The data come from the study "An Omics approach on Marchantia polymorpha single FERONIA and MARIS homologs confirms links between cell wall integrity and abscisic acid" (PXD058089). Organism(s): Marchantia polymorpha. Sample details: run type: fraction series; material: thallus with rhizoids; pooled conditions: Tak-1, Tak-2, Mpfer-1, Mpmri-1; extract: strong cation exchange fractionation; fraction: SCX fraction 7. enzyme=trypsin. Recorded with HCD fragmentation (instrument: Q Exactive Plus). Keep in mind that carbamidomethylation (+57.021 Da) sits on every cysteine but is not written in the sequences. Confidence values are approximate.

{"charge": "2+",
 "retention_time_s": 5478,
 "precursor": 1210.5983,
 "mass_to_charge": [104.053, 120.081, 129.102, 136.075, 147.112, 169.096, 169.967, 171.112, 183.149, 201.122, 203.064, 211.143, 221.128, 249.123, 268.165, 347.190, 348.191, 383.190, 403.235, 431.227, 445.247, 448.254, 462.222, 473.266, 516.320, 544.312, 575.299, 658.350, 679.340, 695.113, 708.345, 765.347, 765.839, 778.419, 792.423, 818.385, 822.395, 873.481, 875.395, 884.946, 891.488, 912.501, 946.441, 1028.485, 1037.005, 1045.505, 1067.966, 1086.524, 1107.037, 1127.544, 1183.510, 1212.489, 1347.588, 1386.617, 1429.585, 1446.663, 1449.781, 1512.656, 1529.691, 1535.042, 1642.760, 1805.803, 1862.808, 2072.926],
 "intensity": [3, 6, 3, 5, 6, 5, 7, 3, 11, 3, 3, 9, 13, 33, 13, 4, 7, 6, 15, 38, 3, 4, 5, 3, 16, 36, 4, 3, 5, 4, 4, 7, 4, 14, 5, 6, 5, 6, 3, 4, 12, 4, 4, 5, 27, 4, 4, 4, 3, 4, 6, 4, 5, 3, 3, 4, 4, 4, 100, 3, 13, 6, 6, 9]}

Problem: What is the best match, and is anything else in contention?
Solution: {"TFVPLGYIPEEEVQNELDAEK": 0.99}

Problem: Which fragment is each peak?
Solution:
147.112 → y1 +K
347.190 → y3 +AE
462.222 → y4 +D
575.299 → y5 +L
818.385 → y7 +NE
946.441 → y8 +Q
1045.505 → y9 +V
1529.691 → y13
765.347 → y13++
1642.760 → y14 +I
1805.803 → y15 +Y
1037.005 → y18++ +PLG
1086.524 → y19++ +V
249.123 → b2 +TF
348.191 → b3 +V
445.247 → b4 +P
778.419 → b7 +LGY
891.488 → b8 +I
129.102 → y1-H2O
1028.485 → y9-NH3
1512.656 → y13-NH3
873.481 → b8-H2O
221.128 → a2
171.112 → internal-LG
183.149 → internal-PL-CO
211.143 → internal-PL
268.165 → internal-PLG
431.227 → internal-PLGY
544.312 → internal-PLGYI
120.081 → immonium F
136.075 → immonium Y

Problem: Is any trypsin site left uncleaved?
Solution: Zero.

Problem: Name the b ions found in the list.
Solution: b2, b3, b4, b7 and b8.

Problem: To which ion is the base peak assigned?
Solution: m/z 1529.691 is assigned as y13, that is, the last 13 residues (PEEEVQNELDAEK), charge 1+.